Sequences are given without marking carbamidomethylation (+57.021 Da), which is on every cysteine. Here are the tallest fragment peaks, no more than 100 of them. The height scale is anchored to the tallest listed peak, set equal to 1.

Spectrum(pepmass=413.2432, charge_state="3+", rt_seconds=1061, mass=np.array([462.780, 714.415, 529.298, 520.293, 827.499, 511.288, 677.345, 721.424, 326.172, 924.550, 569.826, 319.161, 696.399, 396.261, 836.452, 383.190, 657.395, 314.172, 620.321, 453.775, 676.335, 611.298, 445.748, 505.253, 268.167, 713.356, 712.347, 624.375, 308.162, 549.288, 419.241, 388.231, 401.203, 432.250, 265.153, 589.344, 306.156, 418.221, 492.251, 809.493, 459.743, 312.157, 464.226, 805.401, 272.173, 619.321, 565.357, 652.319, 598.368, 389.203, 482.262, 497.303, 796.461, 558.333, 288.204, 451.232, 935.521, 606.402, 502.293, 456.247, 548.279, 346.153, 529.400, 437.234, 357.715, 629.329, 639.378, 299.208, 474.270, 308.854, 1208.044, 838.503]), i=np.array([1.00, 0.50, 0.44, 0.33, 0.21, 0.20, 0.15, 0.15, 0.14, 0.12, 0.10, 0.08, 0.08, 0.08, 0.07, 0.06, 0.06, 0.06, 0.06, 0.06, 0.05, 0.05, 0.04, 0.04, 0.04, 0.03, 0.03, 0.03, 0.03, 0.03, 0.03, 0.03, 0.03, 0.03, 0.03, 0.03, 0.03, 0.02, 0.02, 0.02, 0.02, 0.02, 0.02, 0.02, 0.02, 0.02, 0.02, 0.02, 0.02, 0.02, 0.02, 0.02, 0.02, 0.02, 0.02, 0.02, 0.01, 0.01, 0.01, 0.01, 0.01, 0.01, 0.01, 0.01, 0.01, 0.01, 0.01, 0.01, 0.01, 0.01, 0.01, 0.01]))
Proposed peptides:
1. VVDPLGKPLDGK (99%)
Mods: none | Molecular formula: C56H96N14O17 | Calculated monoisotopic mass: 1236.7078 Da | Precursor error: -0.0 ppm | Share of listed intensity explained: 74% | Taxon: Myxococcus xanthus
Fragment ions: 265.153 (y5 2+) | 268.167 (int PLG) | 299.208 (int LGK) | 308.854 (y9 3+) | 312.157 (int VDP) | 314.172 (b3) | 319.161 (y3) | 326.172 (int DPL) | 357.715 (y7 2+) | 383.190 (int DPLG) | 396.261 (int PLGK) | 432.250 (y4) | 453.775 (y9-H2O 2+) | 462.780 (y9 2+) | 511.288 (y5-H2O) | 520.293 (y10 2+) | 529.298 (y5) | 569.826 (y11 2+) | 606.402 (int PLGKPL) | 639.378 (y6-H2O) | 657.395 (y6) | 696.399 (y7-H2O) | 714.415 (y7) | 809.493 (y8-H2O) | 827.499 (y8) | 924.550 (y9)

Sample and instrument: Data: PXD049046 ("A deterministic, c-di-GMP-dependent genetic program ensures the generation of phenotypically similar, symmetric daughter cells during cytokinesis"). Organism: Myxococcus xanthus. The sample: material: cells; treatment: biotin 100 µM and cephalexin 35 µg/ml; time: 4 h; medium: 1% CTT liquid medium; extract: streptavidin enrichment of biotinylated proteins, on-bead tryptic digest. Cleavage enzyme: trypsin. Data were collected with HCD fragmentation on Orbitrap Exploris 480.